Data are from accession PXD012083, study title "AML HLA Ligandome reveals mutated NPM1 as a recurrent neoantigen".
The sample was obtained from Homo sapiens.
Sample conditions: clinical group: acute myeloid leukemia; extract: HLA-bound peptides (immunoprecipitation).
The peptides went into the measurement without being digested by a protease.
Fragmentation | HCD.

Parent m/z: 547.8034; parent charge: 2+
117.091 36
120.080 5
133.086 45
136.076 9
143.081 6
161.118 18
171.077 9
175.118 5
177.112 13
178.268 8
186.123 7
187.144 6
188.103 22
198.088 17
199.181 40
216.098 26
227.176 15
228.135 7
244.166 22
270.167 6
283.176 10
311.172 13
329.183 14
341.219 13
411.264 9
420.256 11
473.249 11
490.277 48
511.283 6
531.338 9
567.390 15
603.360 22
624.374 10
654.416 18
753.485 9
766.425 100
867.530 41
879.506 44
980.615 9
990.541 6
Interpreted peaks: 175.118 y1 +R, 490.277 y4 +PFA, 603.360 y5 +I, 766.425 y6 +Y, 879.506 y7 +I, 216.098 b2 +NT, 329.183 b3 +I, 473.249 y4-NH3, 198.088 b2-H2O, 311.172 b3-H2O, 188.103 a2, 120.080 Imm-F, 136.076 Imm-Y
Potential peptides:
  NTIYIPFAR (confidence 99%)
PTMs: none
Elemental formula: C52H79N13O13
Precursor mass error: +0.2 ppm
Intensity explained: 45%
Protein: Coiled-coil domain-containing protein 14 (CCDC14, Q49A88)
Protein's organism: Homo sapiens
Precursor neutral mass: 1093.592 Da